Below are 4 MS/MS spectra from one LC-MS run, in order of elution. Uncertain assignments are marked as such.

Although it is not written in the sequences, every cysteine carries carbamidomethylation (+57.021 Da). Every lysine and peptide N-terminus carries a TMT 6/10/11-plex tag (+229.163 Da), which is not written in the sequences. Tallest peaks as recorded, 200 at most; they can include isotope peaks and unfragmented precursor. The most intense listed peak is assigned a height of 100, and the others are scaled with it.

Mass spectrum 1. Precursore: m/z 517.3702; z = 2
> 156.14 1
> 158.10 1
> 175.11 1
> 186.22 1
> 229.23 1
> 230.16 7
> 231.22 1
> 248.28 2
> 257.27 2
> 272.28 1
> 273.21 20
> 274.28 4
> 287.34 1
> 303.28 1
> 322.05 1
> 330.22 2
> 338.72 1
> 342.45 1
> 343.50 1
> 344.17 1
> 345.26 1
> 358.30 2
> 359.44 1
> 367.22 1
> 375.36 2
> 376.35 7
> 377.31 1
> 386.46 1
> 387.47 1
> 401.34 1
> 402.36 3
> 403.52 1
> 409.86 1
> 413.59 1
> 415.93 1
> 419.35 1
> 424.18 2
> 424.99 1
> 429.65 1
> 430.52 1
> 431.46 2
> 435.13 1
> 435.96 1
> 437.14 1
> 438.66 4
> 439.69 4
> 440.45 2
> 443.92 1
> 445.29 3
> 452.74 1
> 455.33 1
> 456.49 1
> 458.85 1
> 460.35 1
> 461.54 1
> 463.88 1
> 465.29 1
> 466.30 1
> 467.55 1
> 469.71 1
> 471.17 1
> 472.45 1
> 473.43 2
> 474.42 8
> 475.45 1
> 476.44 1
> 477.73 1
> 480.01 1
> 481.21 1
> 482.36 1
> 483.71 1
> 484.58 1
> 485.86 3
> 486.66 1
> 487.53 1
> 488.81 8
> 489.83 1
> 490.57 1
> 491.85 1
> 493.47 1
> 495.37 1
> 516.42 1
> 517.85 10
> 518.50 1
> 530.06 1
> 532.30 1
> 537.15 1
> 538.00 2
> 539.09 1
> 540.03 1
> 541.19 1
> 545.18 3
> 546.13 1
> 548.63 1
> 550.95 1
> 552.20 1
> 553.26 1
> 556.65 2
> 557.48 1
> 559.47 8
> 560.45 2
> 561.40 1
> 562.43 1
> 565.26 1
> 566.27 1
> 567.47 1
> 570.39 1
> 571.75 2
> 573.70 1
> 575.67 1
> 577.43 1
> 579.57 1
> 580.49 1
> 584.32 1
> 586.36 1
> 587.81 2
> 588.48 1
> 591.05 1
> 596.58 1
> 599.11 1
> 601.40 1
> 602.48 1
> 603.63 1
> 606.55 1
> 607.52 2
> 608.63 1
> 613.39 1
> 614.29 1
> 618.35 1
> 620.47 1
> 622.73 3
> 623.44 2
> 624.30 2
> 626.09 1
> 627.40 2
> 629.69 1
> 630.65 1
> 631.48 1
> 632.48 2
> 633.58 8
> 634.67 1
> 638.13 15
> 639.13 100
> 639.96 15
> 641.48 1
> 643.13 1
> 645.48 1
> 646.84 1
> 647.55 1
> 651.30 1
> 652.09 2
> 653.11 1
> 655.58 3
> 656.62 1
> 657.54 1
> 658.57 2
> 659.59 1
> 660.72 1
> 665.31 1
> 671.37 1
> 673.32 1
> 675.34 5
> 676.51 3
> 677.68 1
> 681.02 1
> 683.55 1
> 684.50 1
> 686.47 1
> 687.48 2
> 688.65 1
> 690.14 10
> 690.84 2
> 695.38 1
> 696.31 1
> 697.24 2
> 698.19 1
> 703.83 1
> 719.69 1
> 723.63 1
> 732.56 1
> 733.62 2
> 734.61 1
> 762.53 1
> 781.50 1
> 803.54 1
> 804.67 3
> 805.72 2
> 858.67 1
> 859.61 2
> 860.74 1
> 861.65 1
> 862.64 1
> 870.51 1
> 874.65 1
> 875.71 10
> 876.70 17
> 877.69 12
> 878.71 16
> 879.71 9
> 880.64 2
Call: unidentified
Precursor neutral mass: 1032.726 Da

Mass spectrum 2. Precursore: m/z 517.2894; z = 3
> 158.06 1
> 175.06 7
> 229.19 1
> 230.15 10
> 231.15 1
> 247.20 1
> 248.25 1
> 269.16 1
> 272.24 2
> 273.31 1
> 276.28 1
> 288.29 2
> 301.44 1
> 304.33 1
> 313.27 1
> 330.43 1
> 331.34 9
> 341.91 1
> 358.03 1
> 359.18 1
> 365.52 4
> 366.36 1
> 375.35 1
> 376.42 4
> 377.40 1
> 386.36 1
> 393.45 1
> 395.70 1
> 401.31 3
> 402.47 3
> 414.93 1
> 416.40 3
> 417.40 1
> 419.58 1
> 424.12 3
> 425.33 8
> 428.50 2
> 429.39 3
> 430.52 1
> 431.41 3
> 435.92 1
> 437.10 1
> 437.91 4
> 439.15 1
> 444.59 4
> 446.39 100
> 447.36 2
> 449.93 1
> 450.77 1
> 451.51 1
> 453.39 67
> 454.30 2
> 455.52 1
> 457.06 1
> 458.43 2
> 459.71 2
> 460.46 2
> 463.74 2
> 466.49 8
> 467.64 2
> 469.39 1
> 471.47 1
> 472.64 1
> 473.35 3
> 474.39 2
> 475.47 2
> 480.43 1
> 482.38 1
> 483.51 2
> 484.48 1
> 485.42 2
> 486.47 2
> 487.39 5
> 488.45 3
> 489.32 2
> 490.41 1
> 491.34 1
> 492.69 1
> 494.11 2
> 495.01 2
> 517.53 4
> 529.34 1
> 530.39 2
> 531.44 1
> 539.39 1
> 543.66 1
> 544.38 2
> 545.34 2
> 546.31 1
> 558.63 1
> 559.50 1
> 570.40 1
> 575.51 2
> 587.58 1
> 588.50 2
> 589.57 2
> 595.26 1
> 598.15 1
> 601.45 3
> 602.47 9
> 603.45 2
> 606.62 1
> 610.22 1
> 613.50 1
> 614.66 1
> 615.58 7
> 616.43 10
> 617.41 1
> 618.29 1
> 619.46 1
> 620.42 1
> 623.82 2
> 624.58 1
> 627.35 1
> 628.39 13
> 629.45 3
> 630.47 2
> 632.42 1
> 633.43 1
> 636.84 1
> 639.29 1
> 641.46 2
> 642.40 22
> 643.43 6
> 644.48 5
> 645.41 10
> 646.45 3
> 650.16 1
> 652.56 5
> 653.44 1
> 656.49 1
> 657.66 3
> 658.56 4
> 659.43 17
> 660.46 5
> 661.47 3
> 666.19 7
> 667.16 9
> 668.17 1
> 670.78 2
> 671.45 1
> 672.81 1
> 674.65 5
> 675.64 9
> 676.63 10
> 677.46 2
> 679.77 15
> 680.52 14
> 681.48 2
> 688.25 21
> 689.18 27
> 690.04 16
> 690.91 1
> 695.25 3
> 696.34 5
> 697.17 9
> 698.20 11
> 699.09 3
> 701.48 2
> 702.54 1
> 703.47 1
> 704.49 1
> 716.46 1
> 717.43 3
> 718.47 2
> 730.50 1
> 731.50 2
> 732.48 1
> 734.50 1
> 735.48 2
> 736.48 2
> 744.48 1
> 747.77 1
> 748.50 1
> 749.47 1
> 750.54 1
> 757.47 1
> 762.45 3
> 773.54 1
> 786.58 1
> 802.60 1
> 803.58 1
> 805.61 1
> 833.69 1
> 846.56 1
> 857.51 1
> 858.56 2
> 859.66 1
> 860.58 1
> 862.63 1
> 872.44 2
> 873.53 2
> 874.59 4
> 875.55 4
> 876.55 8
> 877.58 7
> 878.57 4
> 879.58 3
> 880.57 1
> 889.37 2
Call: unassigned
Precursor neutral mass: 1548.846 Da

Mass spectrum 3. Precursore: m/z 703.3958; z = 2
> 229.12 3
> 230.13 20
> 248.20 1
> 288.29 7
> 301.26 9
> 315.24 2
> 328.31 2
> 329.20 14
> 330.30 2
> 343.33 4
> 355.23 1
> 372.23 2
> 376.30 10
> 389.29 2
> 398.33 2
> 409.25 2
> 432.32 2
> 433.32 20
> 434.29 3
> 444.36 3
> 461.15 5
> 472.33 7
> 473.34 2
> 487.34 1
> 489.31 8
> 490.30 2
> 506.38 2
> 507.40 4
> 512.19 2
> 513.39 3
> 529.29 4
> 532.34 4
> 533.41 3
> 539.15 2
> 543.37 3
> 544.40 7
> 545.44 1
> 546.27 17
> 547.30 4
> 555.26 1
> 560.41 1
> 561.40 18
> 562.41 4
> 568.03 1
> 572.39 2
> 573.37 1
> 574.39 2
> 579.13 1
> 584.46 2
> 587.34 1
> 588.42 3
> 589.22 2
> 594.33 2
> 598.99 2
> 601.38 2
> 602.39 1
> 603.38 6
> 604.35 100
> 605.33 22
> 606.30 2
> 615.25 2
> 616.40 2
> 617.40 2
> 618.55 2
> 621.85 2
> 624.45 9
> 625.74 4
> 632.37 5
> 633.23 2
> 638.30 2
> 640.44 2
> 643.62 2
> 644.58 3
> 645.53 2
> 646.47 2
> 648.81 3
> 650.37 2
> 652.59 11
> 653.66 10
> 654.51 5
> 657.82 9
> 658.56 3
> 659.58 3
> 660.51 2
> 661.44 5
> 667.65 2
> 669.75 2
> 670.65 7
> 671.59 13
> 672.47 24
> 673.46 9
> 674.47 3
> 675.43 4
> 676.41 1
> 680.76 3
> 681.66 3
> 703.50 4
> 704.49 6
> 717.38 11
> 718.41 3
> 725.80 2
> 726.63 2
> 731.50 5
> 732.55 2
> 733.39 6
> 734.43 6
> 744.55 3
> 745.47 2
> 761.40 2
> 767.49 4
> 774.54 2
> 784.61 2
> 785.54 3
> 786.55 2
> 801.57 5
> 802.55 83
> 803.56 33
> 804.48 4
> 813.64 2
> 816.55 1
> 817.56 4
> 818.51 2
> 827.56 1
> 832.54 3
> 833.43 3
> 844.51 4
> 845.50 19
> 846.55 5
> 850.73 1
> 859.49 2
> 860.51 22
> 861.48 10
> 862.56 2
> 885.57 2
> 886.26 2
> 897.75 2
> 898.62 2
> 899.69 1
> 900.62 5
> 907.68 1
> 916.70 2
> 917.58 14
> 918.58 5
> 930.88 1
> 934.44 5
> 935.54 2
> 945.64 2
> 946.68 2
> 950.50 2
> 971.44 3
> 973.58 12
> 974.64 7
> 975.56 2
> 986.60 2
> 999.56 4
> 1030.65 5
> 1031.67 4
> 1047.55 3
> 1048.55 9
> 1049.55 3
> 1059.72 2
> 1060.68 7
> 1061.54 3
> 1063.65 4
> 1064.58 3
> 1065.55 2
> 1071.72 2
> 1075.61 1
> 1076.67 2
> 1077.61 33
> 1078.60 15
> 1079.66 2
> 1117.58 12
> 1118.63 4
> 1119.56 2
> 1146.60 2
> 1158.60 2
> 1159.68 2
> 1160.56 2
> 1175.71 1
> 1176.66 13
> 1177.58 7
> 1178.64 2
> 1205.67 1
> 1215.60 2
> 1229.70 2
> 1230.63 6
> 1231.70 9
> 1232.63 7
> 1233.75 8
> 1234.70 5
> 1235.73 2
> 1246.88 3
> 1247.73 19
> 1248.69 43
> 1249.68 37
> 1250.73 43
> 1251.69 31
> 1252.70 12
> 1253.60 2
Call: VCDLQQGK
Assignment confidence: 99%
Runners-up: none
Modifications: only the fixed ones
Monoisotopic mass: 1404.7801 Da
Source protein: Myomesin 2 (Myom2, Q14BI5)
Precursor neutral mass: 1404.777 Da
What each peak is:
301.26  a1
329.20  b1
376.30  y1
433.32  y2
434.29  y2 isotope
489.31  b2
490.30  b2 isotope
543.37  y3-H2O
544.40  y3-NH3
545.44  y3-NH3 isotope
561.40  y3
562.41  y3 isotope
604.35  b3
605.33  b3 isotope
672.47  y4-NH3
673.46  y4-NH3 isotope
717.38  b4
718.41  b4 isotope
785.54  y5-NH3
802.55  y5
803.56  y5 isotope
845.50  b5
846.55  b5 isotope
917.58  y6
918.58  y6 isotope
973.58  b6
974.64  b6 isotope
1030.65  b7
1031.67  b7 isotope
1077.61  y7
1078.60  y7 isotope

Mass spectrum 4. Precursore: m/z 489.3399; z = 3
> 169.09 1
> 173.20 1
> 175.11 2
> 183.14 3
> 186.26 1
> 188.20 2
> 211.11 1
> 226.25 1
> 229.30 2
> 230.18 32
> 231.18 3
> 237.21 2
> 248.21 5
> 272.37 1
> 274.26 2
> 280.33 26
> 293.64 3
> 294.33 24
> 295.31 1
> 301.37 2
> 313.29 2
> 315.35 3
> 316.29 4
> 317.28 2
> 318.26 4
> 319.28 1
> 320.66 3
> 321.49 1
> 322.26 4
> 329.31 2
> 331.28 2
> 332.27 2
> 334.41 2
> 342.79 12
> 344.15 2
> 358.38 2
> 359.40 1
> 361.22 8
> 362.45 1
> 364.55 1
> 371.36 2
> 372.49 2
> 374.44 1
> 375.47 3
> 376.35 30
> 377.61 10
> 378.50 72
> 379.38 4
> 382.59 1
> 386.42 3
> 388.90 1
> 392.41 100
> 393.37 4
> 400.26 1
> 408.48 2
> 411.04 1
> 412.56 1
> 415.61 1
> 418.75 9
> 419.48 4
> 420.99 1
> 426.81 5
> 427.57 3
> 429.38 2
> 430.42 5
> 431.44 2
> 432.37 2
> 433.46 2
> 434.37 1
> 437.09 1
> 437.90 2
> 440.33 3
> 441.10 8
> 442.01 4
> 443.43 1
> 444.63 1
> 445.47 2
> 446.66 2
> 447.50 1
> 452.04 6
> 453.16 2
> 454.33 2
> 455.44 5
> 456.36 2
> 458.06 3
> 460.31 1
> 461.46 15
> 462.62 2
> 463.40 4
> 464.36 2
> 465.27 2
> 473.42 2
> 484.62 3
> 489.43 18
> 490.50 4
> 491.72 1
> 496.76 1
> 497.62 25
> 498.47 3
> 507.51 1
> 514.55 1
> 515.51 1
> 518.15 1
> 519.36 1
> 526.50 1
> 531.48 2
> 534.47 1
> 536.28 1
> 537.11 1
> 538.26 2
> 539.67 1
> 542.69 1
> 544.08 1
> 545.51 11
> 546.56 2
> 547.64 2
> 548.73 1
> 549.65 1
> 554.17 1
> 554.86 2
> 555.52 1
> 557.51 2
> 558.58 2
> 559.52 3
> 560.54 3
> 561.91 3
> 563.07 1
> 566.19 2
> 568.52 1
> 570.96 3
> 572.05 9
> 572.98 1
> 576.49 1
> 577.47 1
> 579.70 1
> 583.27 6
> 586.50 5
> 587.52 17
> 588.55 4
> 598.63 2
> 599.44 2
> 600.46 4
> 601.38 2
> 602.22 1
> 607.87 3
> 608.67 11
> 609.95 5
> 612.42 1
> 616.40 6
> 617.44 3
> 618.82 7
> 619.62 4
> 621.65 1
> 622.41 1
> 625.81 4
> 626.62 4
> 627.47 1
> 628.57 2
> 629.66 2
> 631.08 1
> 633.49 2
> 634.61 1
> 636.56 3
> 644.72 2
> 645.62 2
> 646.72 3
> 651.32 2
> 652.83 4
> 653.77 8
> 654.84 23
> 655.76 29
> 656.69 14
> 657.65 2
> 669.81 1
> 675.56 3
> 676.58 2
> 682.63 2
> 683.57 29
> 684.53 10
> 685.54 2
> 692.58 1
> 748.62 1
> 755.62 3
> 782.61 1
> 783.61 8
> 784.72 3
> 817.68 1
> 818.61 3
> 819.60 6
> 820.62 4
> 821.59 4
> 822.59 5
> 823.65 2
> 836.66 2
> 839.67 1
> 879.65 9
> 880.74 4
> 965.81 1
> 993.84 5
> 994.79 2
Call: KPVPIPK
Assignment confidence: 99%
Runners-up: none
Modifications: only the fixed ones
Monoisotopic mass: 1465.0001 Da
Precursor neutral mass: 1464.998 Da
What each peak is:
376.35  y1
497.62  b5^2+
559.52  a1
586.50  y3
587.52  b1
588.55  b1 isotope
683.57  y4
755.62  a3
783.61  b3
784.72  b3 isotope
879.65  y6
993.84  b5
994.79  b5 isotope

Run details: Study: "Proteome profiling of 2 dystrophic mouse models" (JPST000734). Sampled organism(s): Mus musculus. The sample: strain: C57BL/6 background; material: tibialis anterior muscle; health: mixed: healthy and Duchenne muscular dystrophy models; time: 16 weeks of age; multiplexed genotypes: wild type, mdx, mdx52 (3 mice each). The enzyme used for digestion was trypsin. The fragmentation method was CID, and the measurements were made on Q Exactive. Fragment m/z values are accurate only to about 0.5.